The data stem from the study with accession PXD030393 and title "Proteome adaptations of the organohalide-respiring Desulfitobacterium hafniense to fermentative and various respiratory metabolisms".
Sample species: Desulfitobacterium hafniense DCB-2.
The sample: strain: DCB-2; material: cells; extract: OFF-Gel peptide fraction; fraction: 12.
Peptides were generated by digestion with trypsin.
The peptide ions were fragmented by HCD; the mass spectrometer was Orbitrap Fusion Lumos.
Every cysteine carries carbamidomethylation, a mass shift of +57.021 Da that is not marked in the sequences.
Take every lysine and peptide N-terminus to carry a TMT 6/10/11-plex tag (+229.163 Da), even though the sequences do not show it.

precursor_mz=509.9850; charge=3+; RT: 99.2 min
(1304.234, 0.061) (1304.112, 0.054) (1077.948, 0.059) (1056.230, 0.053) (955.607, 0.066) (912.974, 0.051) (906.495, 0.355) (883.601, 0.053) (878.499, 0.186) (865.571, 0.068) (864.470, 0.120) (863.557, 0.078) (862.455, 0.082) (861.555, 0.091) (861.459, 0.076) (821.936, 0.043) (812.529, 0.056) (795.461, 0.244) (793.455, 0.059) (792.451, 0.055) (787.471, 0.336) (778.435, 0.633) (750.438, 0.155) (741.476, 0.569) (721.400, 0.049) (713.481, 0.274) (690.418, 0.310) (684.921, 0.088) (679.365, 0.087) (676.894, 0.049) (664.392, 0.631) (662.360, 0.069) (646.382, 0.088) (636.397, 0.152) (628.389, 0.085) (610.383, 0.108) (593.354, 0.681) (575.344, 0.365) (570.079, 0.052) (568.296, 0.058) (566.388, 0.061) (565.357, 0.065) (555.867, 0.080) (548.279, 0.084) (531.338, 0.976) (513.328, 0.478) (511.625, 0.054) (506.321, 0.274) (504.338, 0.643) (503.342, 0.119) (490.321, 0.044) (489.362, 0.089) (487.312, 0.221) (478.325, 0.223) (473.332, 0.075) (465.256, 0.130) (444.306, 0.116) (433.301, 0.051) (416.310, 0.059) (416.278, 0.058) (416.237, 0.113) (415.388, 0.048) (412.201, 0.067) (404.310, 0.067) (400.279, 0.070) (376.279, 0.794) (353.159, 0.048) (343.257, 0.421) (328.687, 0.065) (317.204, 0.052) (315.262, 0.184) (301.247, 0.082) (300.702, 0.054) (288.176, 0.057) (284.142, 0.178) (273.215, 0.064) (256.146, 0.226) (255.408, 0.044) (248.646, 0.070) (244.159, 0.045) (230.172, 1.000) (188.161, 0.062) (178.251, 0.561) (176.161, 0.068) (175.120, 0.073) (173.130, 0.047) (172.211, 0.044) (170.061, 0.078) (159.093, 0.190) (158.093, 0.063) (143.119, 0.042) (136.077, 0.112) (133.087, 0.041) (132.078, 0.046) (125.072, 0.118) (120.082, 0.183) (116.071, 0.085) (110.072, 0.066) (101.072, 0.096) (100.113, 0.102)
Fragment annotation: {"y1 +K": 376.279, "y2 +Q": 504.338, "y3 +W": 690.418, "y4 +P": 787.471, "y8++": 593.354, "b1 +L": 343.257, "b2 +T": 444.306, "b3 +S": 531.338, "b4 +P": 628.389, "b5 +L": 741.476, "y2-NH3": 487.312, "y2-NH3++": 244.159, "b3-H2O": 513.328, "b4-H2O": 610.383, "a1": 315.262, "a2": 416.310, "a3": 503.342, "a5": 713.481, "int. PWQ": 412.201, "imm. Q": 101.072, "imm. W": 159.093, "tag ion": 230.172}
Assignment: LTSPLPWQK 0.99
Molecular formula: C67[13C]8H120N14[15N]2O17
Backbone bonds with an ion: 8 of 8
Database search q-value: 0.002
Protein: histidine kinase (Dhaf_1865, B8FQL6)
Position in protein: 112-120
Organism: Desulfitobacterium hafniense
Stretches of unproven order: none